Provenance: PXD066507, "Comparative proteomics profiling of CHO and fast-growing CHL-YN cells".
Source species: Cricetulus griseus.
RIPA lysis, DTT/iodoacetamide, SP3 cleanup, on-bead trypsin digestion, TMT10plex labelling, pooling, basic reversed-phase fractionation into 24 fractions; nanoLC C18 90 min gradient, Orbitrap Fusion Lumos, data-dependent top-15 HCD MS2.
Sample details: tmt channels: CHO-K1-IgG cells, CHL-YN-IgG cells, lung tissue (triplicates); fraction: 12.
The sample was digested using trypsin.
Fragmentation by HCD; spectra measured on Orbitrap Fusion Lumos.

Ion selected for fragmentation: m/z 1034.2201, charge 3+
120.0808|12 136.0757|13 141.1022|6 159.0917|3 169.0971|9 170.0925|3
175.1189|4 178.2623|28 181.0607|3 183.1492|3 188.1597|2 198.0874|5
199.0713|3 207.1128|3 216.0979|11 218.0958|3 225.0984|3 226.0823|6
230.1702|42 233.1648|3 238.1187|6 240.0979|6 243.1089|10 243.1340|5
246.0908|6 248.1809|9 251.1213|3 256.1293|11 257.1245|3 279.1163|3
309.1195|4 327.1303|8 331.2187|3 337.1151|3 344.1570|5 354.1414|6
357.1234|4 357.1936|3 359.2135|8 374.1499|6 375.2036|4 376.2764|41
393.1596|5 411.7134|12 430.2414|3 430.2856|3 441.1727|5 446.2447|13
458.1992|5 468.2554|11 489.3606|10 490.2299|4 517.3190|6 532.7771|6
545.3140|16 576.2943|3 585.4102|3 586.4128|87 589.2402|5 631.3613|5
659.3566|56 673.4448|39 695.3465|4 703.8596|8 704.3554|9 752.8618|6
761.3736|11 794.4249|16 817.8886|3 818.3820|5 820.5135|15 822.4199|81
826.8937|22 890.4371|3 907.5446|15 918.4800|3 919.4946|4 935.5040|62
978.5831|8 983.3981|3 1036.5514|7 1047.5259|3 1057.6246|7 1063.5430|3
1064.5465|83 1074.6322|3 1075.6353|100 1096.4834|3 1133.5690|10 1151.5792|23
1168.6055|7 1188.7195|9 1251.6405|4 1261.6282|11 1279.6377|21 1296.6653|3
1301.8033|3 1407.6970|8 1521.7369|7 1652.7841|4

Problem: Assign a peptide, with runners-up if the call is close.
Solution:
1. [+229.1629]-ESVNYLESQQNMFLIPASFSPLK[+229.1629] (99%)

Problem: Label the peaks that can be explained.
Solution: 1075.6353 y8 | 586.4128 y3 | 1064.5465 b7 | 822.4199 b5 | 935.5040 b6 | 659.3566 b4 | 230.1702 whole tag | 376.2764 y1 | 673.4448 y4 | 1151.5792 b8 | 1279.6377 b9 | 794.4249 a5 | 545.3140 b3 | 907.5446 y6 | 820.5135 y5 | 136.0757 Y immonium | 446.2447 b2 | 120.0808 F immonium | 256.1293 PAS internal | 216.0979 SQ internal | 1261.6282 b9-H2O | 243.1089 QN internal | 489.3606 y2 | 1133.5690 b8-H2O | 1188.7195 y9 | 169.0971 PA internal | 359.2135 b1 | 978.5831 y7 | 1407.6970 b10 | 1521.7369 b11 | 1057.6246 y8-H2O | 1036.5514 a7 | 141.1022 PA-CO internal | 238.1187 PAS-H2O internal | 517.3190 a3 | 246.0908 NM internal | 374.1499 QNM internal | 243.1340 LE internal | 393.1596 NMF internal | 344.1570 SQQ internal | 198.0874 SQ-H2O internal | 631.3613 a4 | 458.1992 SQQN internal | 490.2299 PASFS internal | 1251.6405 a9 | 1652.7841 b12 | 1301.8033 y10 | 257.1245 QQ internal | 331.2187 a1 | 218.0958 NM-CO internal | 251.1213 MF-CO internal | 918.4800 b6-NH3 | 279.1163 MF internal | 1047.5259 b7-NH3

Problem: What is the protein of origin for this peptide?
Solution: Nipsnap homolog 3B (LOC100760938, A0A8C2MY18), residues 225 to 247 (shared; other genes: 1).